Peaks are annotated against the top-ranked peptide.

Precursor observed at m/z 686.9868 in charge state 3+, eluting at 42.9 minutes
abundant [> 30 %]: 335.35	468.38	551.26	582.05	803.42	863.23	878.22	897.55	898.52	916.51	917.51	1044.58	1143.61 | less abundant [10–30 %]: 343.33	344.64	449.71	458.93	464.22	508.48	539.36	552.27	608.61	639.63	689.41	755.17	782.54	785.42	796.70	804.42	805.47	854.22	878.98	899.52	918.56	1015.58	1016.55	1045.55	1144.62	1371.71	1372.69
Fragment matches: [(335.35, "y(2)"), (344.64, "y(5)++"), (458.93, "y(7)++"), (464.22, "y(3)"), (468.38, "b(1)"), (508.48, "y(8)++"), (539.36, "b(2)"), (551.26, "y(4)"), (552.27, "y(4) iso1"), (582.05, "y(9)++"), (639.63, "y(10)++"), (755.17, "b(10)++"), (782.54, "b(4)"), (785.42, "y(6)-H2O"), (796.70, "y(13)++"), (803.42, "y(6)"), (804.42, "y(6) iso1"), (854.22, "b(12)-H2O++"), (863.23, "b(12)++"), (897.55, "b(5)"), (898.52, "b(5) iso1"), (916.51, "y(7)"), (917.51, "y(7) iso1"), (1015.58, "y(8)"), (1016.55, "y(8) iso1"), (1044.58, "b(6)"), (1045.55, "b(6) iso1"), (1143.61, "b(7)"), (1144.62, "b(7) iso1"), (1371.71, "b(9)"), (1372.69, "b(9) iso1")]
Rank 1: (+304.21)-YAQDDFVLDHSEC(+57.02)R, probability 0.99
PTMs: an iTRAQ 8-plex tag on the N-terminus and carbamidomethylation on C13 | Calculated mass: 2057.9420 Da | Precursor error: -1.6 ppm | Bond coverage: 11 of 13 | Neutral mass: 2057.939 Da

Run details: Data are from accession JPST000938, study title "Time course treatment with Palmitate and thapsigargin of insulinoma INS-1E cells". Sample from Rattus rattus. The sample: material: INS-1E insulinoma cells; strain: INS-1E. Peptides were produced with trypsin as the protease. Instrument: LTQ Orbitrap Velos (fragmentation by CID). Expect fragment mass errors of up to 0.5 m/z.